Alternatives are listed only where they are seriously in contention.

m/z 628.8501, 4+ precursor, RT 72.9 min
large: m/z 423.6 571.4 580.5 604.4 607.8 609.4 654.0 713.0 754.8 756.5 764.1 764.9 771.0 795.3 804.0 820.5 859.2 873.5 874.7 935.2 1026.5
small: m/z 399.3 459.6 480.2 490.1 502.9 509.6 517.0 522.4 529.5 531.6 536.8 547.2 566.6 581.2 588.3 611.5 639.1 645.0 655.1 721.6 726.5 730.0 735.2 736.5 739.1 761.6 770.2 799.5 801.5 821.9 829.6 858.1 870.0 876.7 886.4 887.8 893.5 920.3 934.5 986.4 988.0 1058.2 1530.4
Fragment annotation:
ion	m/z
y8^2	480.2
y10^2	580.5
y11^2	654.0
y13^2	764.1
y14^2	820.5
y16^2	934.5
b4	399.3
b8	873.5
b9	986.4
b10^2	522.4
y11-H2O^2	645.0
y12-H2O^2	726.5
b10-NH3	1026.5
b8+i	874.7
Interpretation: KAAQFVDLLGYFSLKTPQTEKK
Chance of being right: 0.99
Competing matches: nothing close
PTMs: none; Molecular formula: C117H186N28O33; Precursor error: -1.0 ppm; Explained intensity: 36%; Bond coverage: 8 of 21; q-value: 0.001; Protein: E3 ubiquitin-protein ligase UBR4 (UBR4, Q5T4S7); Organism: Homo sapiens; Observed mass: 2511.371 Da; Stretches of unproven order: K1-Q4, F5-V6, D7-L8, S13-L14, K15-K22

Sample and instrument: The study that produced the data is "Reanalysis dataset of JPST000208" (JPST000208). organism=Homo sapiens. Recorded for this sample: material: cultured cells; health: colorectal cancer; mixed cell lines: SW480 (non-metastatic) and SW620 (metastatic). Enzyme: trypsin. The measurements were made on LTQ Orbitrap Velos. Low-resolution MS/MS; allow 0.5 m/z on fragment masses.